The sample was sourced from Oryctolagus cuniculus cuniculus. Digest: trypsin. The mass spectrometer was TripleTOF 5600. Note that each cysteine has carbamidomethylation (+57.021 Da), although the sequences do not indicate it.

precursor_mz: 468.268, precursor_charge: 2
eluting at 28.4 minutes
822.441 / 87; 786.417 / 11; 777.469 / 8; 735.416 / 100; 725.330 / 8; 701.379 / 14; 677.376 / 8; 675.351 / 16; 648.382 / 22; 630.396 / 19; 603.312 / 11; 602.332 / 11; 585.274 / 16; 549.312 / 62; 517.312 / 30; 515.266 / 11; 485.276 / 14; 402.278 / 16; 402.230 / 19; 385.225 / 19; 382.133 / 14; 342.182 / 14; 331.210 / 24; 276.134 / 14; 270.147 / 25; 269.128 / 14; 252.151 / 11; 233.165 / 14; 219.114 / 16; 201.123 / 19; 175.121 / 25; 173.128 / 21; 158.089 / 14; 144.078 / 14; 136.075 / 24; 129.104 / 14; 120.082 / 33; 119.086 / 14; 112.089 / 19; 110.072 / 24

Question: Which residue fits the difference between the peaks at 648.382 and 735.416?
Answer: They sit 87.034 apart, and that matches serine (S) (residue mass 87.032).

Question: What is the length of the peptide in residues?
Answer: Its length is 9 residues.

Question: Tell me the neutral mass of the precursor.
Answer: Evaluating 2 × (m/z − 1.00728) gives 934.521 Da.

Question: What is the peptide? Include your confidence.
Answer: LSSVFAGVR
Estimated confidence: firm, 99%
Could also be: none

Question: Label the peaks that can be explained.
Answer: y7 (735.416); y8 (822.441); y5 (549.312); imm(F) (120.082); y1 (175.121); b3-H2O (270.147); y3 (331.210); y6 (648.382); a2 (173.128); b2 (201.123); y4-NH3 (385.225); int FA (219.114); int FAG (276.134)

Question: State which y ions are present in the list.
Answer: y1, y3, y5, y6, y7 and y8.

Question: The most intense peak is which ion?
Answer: m/z 735.416 is y7: the last 7 residues (SVFAGVR), charge 1+.

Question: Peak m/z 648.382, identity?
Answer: m/z 648.382 is due to y6, that is, the last 6 residues (VFAGVR), charge 1+.